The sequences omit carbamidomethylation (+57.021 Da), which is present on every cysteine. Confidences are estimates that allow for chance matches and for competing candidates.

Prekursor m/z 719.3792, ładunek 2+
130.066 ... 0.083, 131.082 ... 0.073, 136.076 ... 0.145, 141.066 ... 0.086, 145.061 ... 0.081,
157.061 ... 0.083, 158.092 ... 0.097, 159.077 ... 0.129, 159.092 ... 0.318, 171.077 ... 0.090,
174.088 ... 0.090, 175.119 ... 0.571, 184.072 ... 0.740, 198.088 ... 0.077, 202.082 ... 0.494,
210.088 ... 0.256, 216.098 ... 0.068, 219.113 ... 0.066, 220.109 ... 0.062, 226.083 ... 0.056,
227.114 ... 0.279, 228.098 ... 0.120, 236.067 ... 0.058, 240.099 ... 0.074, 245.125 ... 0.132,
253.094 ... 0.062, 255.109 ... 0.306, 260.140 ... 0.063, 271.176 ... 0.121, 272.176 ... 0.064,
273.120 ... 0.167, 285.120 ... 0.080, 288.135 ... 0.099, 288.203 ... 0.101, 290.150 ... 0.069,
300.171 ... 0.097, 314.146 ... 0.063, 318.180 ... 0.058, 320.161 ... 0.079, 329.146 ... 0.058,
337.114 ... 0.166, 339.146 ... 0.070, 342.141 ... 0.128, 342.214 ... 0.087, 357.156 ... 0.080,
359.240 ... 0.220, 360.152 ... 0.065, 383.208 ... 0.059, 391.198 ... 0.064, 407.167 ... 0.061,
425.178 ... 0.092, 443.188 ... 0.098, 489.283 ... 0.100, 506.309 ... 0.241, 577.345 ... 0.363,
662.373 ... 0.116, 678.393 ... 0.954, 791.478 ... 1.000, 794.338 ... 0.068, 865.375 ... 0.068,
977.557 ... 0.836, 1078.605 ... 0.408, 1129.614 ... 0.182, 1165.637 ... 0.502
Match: GGSASTWLTAFALR 99%
Elemental formula: C65H100N18O19; Monoisotopic mass: 1436.7412 Da; Precursor mass error: +1.8 ppm; Intensity explained: 78%; Bonds covered: 11 of 13; From protein: Complement C5 (C5, A0A9L0RMF3); Organism: Equus caballus; Neutral mass: 1436.744 Da; Residues the ladder does not order: G1-S3
What each peak is: 131.082 SA-CO internal, 141.066 SA-H2O internal, 145.061 GS internal, 158.092 y1-NH3, 159.077 SA internal, 159.092 imm. W, 174.088 a3, 175.119 y1, 184.072 b3-H2O, 198.088 GSA-H2O internal, 202.082 b3, 216.098 GSA internal, 219.113 AF internal, 245.125 a4, 255.109 b4-H2O, 260.140 TW-CO internal, 271.176 y2-NH3, 272.176 WL-CO internal, 273.120 b4, 288.135 TW internal, 288.203 y2, 290.150 AFA internal, 300.171 WL internal, 320.161 TAF internal, 342.141 b5-H2O, 342.214 y3-NH3, 359.240 y3, 360.152 b5, 391.198 TAFA internal, 443.188 b6-H2O, 489.283 y8++, 506.309 y4, 577.345 y5, 678.393 y6, 791.478 y7, 977.557 y8, 1078.605 y9, 1165.637 y10

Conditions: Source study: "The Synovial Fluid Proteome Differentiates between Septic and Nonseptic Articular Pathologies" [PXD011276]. This sample is of Equus caballus origin. Experimental condition: material: synovial fluid; health: osteochondrosis; extract: ProteoMiner low-abundance protein enrichment, on-bead tryptic digest. Proteins were proteolysed with trypsin. Measurements were performed with Q Exactive as the instrument.